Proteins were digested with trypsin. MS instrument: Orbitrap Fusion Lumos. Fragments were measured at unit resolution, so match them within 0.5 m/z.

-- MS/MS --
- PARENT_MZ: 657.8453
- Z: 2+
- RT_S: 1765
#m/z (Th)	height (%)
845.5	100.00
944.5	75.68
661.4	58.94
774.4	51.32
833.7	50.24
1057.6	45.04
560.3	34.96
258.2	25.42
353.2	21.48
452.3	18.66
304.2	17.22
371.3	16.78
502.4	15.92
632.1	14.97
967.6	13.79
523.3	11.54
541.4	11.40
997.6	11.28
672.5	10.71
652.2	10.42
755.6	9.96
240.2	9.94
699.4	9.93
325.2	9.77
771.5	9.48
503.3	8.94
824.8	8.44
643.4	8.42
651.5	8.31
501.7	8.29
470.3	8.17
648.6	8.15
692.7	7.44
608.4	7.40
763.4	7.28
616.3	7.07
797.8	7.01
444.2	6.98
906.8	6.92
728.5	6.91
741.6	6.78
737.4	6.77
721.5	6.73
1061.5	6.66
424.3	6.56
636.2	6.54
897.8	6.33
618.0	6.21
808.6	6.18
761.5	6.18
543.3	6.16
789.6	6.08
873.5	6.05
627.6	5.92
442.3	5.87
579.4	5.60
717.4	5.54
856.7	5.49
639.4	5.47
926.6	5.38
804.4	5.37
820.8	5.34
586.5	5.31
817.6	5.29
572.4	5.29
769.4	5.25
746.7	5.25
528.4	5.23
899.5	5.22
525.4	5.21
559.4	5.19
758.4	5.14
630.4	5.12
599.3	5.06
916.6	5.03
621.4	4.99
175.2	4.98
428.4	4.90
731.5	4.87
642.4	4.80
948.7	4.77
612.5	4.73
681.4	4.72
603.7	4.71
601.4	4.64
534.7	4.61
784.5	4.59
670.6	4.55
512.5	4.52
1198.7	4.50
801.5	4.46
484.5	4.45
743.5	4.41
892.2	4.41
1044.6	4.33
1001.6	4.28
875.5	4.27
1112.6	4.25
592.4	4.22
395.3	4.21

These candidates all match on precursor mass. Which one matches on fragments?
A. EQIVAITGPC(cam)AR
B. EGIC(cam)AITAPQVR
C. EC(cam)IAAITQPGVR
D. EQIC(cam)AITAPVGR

Selected: A, EQIVAITGPC(cam)AR. Counting the matched b and y ions gives 13 for A, 3 for B, 2 for C and 7 for D.

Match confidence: almost certain, 99%
Ions assigned: 175.2 = y1, 240.2 = b2-H2O, 258.2 = b2, 353.2 = b3-H2O, 371.3 = b3, 442.3 = a4, 452.3 = b4-H2O, 470.3 = b4, 503.3 = y4, 523.3 = b5-H2O, 541.4 = b5, 543.3 = y5-NH3, 560.3 = y5, 643.4 = y6-H2O, 661.4 = y6, 755.6 = b7, 774.4 = y7, 784.5 = a8, 845.5 = y8, 926.6 = y9-H2O, 944.5 = y9, 1057.6 = y10, 1112.6 = a11